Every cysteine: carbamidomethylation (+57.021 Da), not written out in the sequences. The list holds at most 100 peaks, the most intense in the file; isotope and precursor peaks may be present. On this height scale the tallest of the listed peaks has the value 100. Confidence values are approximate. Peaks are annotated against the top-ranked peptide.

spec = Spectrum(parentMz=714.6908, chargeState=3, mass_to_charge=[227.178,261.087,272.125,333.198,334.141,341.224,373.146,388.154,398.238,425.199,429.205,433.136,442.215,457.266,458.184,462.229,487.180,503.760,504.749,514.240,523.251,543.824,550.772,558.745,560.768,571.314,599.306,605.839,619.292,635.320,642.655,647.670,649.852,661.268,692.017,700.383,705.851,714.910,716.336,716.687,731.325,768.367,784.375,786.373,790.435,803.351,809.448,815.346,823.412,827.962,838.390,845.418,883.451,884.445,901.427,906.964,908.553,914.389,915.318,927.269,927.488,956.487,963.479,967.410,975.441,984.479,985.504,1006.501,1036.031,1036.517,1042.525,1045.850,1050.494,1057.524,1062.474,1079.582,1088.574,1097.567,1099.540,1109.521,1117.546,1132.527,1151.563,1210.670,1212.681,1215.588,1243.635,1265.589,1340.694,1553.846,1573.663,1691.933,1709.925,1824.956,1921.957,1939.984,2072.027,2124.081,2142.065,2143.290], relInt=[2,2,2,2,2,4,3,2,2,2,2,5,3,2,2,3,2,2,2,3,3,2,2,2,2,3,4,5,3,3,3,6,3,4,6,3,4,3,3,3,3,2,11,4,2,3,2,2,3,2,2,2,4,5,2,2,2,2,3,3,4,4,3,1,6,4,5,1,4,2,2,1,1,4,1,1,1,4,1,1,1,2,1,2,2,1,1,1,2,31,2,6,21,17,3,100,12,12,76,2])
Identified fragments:
y(2)	333.198
y(4)	599.306
y(6)	784.375
y(7)	883.451
y(8)	984.479
y(9)	1097.567
y(10)	1210.670
y(10)(2+)	605.839
y(12)	1553.846
y(14)	1709.925
y(15)	1824.956
y(16)	1939.984
y(17)(2+)	1036.031
b(4)	433.136
b(7)	803.351
b(9)(2+)	523.251
y(9)-H2O	1079.582
y(14)-H2O	1691.933
y(16)-H2O	1921.957
b(8)-H2O	914.389
b(8)-NH3(2+)	458.184
b(9)-H2O(2+)	514.240
b(12)-H2O	1340.694
parent	2142.065
internal LL	227.178
internal DGV	272.125
internal K[hydroxyisobutyryl]EL	457.266
Call: AMDDGVK[hydroxyisobutyryl]ELLTVGQEHWK, probability 0.90
Mods: hydroxyisobutyrylation on K7
Monoisotopic mass: 2141.0463 Da
Precursor error: +2.0 ppm
Share of listed intensity explained: 61%
Cleavages seen: 13 of 17
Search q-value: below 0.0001
Measured neutral mass: 2141.051 Da

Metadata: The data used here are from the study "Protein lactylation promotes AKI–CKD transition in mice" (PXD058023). Origin (species): Mus musculus. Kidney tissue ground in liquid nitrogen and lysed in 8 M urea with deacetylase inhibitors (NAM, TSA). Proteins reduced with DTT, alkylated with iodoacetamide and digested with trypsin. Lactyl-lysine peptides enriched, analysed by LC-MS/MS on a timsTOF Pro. Enzyme: trypsin. For these measurements the instrument was timsTOF Pro. Processing: isotope clusters collapsed and converted to charge 1; other peaks left as measured.